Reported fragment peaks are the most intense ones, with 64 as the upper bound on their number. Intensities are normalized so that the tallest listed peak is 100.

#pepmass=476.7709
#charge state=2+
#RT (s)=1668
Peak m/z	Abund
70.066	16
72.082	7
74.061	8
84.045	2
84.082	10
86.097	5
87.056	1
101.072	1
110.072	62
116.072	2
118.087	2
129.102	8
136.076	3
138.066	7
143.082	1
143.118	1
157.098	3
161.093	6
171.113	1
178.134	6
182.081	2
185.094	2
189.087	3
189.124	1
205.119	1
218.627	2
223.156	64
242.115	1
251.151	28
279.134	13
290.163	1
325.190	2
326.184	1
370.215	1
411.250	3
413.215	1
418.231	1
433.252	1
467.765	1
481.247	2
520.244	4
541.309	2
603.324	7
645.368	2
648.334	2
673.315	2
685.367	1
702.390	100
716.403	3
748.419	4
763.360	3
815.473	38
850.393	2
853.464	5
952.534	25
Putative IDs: {"HIGGRVQSV": "99%"}
Modified residues: none
Elemental formula: C40H69N15O12
Precursor mass error: +2.3 ppm
Intensity explained: 72%
Bonds covered: 5 of 8
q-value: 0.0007
Protein match: Spermine oxidase (SMOX, Q9NWM0)
Assigned peaks: [(72.082, "Imm-V"), (84.045, "Imm-Q-NH3"), (86.097, "Imm-L/I"), (101.072, "Imm-Q"), (110.072, "Imm-H"), (118.087, "y1"), (143.118, "internal-IG-CO"), (171.113, "internal-IG"), (205.119, "y2"), (223.156, "a2"), (251.151, "b2"), (290.163, "b3-H2O"), (418.231, "b8^2+"), (467.765, "p-H2O^2+"), (645.368, "y6"), (685.367, "y7-NH3"), (702.390, "y7"), (748.419, "b7"), (815.473, "y8"), (952.534, "p")]
Probable second peptide in the scan: TSDKPGSPY/2 at m/z 476.23, with y1 182.081, b2 189.087, y2 279.134, y5 520.244, y6 648.334, b7 673.315, y7 763.360, y8 850.393

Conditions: The analysed material came from Homo sapiens. Experimental condition: extract: MHC class I immunoprecipitated peptides. Take into account that no protease digestion was applied to these peptides. Instrument = orbitrap.